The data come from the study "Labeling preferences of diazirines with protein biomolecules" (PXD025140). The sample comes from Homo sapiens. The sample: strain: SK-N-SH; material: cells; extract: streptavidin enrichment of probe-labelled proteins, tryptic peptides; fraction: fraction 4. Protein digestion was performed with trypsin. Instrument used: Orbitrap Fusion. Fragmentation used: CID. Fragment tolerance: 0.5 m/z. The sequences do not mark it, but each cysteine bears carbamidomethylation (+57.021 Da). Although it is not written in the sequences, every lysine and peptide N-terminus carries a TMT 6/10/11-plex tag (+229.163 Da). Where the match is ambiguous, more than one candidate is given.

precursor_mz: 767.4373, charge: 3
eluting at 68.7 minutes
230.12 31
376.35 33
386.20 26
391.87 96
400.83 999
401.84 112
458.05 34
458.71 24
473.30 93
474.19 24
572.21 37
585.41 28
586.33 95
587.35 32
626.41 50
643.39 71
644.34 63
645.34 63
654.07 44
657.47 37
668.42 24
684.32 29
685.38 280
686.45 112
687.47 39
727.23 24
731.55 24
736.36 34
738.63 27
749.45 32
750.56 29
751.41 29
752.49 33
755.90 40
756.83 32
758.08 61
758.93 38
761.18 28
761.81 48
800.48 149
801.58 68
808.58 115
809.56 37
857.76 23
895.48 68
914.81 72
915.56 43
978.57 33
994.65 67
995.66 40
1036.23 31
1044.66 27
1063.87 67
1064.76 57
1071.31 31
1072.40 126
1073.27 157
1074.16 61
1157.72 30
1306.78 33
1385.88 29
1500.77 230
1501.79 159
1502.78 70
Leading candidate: NELVPLVYVEDPKGNR
Estimated confidence: near certain
Elemental formula: C98[13C]8H172N24[15N]2O30; Calculated monoisotopic mass: 2299.2942 Da; Mass error: -1.8 ppm; Matched intensity: 60%; Bonds covered: 9 of 15; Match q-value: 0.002; Protein match: Alpha-2-macroglobulin (A2M, Q7SIH1); Organism: Bos taurus; Specificity: one end was not made by the enzyme; Residues the ladder does not order: N1-E2, P5-L6, P12-R16
Peak assignments:
391.87  b5^2+ or y5-H2O^2+
400.83  y5^2+
473.30  b2
474.19  b2 isotope
586.33  b3
587.35  b3 isotope
654.07  y9^2+
668.42  b4-NH3
685.38  b4
686.45  b4 isotope
800.48  y5
801.58  y5 isotope
808.58  y12^2+
895.48  b6
915.56  y6
994.65  b7
995.66  b7 isotope
1044.66  y7
1157.72  b8
1306.78  y9
1385.88  b10
1500.77  b11
1501.79  b11 isotope